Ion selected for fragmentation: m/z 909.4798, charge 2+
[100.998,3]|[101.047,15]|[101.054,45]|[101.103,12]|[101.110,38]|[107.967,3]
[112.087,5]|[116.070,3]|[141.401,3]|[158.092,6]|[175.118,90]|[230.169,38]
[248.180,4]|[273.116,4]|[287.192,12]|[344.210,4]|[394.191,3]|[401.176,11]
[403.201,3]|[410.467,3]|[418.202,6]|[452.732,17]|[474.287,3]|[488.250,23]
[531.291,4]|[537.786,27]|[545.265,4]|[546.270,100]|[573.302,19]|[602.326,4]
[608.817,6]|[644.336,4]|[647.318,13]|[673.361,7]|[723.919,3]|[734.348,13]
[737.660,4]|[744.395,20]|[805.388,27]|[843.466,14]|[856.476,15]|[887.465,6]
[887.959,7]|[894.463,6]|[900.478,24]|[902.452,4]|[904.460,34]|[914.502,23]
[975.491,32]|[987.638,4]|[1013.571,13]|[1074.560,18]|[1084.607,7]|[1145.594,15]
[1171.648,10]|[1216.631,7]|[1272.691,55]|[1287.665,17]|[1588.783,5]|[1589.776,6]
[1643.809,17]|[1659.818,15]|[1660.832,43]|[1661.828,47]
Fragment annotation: 175.118 y1 +R, 418.202 y4 +GAD, 531.291 y5 +I, 602.326 y6 +A, 673.361 y7 +A, 744.395 y8 +A, 843.466 y9 +V, 914.502 y10 +A, 1013.571 y11 +V, 1084.607 y12 +A, 1171.648 y13 +S, 1272.691 y14 +T, 287.192 b1 +[TMT6plex]-G, 344.210 b2 +G, 546.270 b4 +SD, 647.318 b5 +T, 734.348 b6 +S, 805.388 b7 +A, 904.460 b8 +V, 975.491 b9 +A, 1074.560 b10 +V, 1145.594 b11 +A, 1216.631 b12 +A, 1287.665 b13 +A, 158.092 y1-NH3, 273.116 y2-NH3, 401.176 y4-NH3, 900.478 precursor-H2O 2+, 112.087 imm R-NH3, 230.169 tag ion
Shortlist:
  [TMT6plex]-GGSDTSAVAVAAAIGADR (0.99)
Modifications: a TMT 6/10/11-plex tag on the N-terminus | Calculated mass: 1816.9482 Da | Precursor mass error: -1.7 ppm | Intensity explained: 60% | Backbone bonds with an ion: 14 of 17 | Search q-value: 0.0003 | Precursor neutral mass: 1816.945 Da | Order not shown by the fragments: S3-D4, G15-D17

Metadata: Species: Qipengyuania flava. Experimental condition: strain: 21-3; genome: CP032228; material: cells; genotype: wild type; medium: 2216E marine broth in artificial seawater. Digestion was done with trypsin. Recorded with HCD fragmentation (instrument: Q Exactive Plus).